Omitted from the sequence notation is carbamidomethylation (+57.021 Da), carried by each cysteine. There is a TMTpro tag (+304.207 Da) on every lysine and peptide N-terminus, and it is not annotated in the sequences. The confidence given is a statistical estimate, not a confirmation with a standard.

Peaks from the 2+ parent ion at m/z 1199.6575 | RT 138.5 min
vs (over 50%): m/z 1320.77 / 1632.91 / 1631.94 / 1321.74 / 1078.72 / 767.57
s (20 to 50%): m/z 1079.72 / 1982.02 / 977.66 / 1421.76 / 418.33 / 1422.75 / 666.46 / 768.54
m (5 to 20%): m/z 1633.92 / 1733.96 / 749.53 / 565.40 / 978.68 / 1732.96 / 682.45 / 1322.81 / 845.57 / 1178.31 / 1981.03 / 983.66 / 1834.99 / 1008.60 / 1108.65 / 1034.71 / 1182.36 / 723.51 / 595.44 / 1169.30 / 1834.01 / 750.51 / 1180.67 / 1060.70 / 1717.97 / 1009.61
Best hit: IFTTPLTPSQYYSGSK, probability 99%
Mods: only the fixed ones
Cleavages seen: 10 of 15
Protein's organism: Homo sapiens
Peak annotations: 1320.77 y9, 1632.91 y12 13C, 1631.94 y12, 1321.74 y9 13C, 1078.72 b7, 767.57 b4, 1079.72 b7 13C, 977.66 b6, 1421.76 y10, 418.33 b1, 1422.75 y10 13C, 666.46 b3, 768.54 b4 13C, 1733.96 y13 13C, 749.53 b4-H2O, 565.40 b2, 978.68 b6 13C, 1732.96 y13, 682.45 y4, 845.57 y5, 1981.03 y15, 1008.60 y6, 595.44 y3, 1834.01 y14, 1060.70 b7-H2O, 1009.61 y6 13C

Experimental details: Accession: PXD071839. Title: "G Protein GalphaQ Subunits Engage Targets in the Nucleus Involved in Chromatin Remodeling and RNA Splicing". Species of origin: Homo sapiens. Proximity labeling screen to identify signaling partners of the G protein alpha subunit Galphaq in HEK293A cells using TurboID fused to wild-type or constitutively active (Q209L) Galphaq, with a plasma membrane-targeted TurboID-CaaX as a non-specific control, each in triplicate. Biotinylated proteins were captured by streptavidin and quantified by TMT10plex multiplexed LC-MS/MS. Recorded for this sample: strain: HEK293A; material: cells; extract: streptavidin pulldown of biotinylated proteins; multiplexed conditions: Galphaq(Q209L)-TurboID, Galphaq(wild type)-TurboID, TurboID-CaaX control. Protease for the digest: trypsin. MS2 spectra: CID, acquired on Orbitrap Fusion. Fragment m/z values are accurate only to about 0.5.